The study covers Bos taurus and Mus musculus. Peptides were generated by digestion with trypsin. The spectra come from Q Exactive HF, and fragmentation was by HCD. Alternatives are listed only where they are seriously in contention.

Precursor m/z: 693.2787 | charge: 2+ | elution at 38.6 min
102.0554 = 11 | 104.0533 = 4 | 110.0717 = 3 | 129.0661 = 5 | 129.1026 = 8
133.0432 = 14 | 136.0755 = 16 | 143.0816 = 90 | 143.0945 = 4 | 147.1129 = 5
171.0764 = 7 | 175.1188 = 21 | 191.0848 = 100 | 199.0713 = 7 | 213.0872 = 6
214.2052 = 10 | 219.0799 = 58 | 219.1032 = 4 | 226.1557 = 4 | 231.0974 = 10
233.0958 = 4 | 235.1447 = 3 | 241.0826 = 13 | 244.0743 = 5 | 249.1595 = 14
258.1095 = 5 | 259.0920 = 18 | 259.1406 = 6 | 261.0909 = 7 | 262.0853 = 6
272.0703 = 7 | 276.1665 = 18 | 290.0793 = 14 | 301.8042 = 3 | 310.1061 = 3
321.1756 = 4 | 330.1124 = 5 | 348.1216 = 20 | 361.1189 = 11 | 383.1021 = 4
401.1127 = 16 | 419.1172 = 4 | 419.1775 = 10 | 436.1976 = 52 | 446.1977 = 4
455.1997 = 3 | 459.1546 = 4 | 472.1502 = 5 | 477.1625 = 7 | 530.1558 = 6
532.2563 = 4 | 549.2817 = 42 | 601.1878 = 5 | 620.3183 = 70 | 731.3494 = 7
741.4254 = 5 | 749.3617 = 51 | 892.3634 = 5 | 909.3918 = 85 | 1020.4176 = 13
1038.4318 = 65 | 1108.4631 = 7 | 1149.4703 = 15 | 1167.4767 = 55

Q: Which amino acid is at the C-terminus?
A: R, arginine.

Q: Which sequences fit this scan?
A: {"SMEEC[+57.0215]EALC[+57.0215]TR": "99%"}

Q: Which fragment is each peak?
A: a2 at 191.0848 | y7 at 909.3918 | y5 at 620.3183 | y8 at 1038.4318 | b2 at 219.0799 | y9 at 1167.4767 | y3 at 436.1976 | y6 at 749.3617 | y4 at 549.2817 | y1 at 175.1188 | b3 at 348.1216 | int. EE at 259.0920 | y2 at 276.1665 | y9-H2O at 1149.4703 | int. EC[+57.0215] at 290.0793 | imm(C(cam)) at 133.0432 | y8-H2O at 1020.4176 | int. EE-H2O at 241.0826 | int. C[+57.0215]EA at 361.1189 | imm(E) at 102.0554 | int. EE-CO at 231.0974 | y6-H2O at 731.3494 | int. ME at 261.0909 | int. EC[+57.0215]-H2O at 272.0703 | b4 at 477.1625 | y2-NH3 at 259.1406 | int. C[+57.0215]T at 262.0853 | b3-H2O at 330.1124 | int. C[+57.0215]T-H2O at 244.0743 | y7-NH3 at 892.3634 | int. ME-CO at 233.0958 | y4-NH3 at 532.2563 | y7-H2O++ at 446.1977 | b4-H2O at 459.1546 | imm(M) at 104.0533 | y7++ at 455.1997

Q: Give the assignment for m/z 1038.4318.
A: Peak m/z 1038.4318 -> y8: the last 8 residues (ECEALCTR), charge 1+.

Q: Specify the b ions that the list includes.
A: b2, b3 and b4.